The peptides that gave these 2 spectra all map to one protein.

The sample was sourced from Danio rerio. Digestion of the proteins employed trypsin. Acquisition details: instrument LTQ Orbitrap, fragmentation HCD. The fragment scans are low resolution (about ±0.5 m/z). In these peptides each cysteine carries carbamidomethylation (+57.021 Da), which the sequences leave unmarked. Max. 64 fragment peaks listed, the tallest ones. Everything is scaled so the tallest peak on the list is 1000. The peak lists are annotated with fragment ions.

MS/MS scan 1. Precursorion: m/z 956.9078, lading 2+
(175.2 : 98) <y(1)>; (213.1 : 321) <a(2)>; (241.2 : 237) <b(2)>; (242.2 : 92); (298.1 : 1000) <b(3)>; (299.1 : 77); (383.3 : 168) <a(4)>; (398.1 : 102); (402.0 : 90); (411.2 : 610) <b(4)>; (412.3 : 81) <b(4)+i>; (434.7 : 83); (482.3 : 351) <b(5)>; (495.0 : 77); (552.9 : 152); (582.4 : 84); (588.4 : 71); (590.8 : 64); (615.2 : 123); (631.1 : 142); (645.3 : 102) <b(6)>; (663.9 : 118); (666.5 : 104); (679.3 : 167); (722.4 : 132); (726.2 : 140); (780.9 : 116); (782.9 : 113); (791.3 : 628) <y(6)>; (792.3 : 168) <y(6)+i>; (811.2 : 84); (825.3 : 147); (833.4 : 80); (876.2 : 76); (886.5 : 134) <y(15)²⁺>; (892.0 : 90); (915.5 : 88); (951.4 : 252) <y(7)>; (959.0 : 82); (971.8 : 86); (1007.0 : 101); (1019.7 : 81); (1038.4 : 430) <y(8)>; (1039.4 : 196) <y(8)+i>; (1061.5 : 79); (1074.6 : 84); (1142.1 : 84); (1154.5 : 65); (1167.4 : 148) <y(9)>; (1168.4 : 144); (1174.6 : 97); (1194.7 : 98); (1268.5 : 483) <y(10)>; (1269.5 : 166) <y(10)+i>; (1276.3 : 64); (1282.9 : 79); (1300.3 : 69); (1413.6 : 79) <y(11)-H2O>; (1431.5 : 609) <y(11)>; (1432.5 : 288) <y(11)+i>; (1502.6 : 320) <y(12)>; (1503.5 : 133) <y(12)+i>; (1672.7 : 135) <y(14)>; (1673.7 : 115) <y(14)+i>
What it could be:
1) [+26.0157]-DVGLAYTESCPECTER (strong)

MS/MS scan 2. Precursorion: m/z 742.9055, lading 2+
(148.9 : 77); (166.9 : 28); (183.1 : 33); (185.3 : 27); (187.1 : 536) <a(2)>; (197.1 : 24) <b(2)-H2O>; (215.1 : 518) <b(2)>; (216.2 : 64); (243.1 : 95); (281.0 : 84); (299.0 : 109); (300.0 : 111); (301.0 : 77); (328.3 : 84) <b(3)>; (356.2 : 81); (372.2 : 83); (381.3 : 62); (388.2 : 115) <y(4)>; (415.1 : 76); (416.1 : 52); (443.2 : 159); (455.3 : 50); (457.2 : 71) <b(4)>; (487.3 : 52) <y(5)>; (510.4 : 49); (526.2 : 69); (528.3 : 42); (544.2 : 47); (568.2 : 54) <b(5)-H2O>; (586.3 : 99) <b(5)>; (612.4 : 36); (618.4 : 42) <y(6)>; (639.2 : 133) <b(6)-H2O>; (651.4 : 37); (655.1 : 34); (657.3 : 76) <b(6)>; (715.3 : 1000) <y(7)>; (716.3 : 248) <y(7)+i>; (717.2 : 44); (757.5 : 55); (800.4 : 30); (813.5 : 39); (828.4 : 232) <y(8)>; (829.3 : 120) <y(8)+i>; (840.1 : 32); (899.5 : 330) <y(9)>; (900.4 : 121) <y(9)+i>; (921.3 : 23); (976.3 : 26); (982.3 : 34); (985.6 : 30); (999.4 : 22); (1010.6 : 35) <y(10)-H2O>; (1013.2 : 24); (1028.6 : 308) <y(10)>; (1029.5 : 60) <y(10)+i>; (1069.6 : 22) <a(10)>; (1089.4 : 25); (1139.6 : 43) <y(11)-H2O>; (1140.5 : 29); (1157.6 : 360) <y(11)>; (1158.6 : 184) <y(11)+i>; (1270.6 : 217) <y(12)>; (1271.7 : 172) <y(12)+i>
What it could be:
1) TIIEEAIPMVSGPK (very strong)

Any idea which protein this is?
Vitellogenin 7 precursor (vtg7, A3KMS4).

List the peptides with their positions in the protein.
DVGLAYTESCPECTER (195-210), TIIEEAIPMVSGPK (746-759).

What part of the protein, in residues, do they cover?
2%, that is 30 of 1358 residues.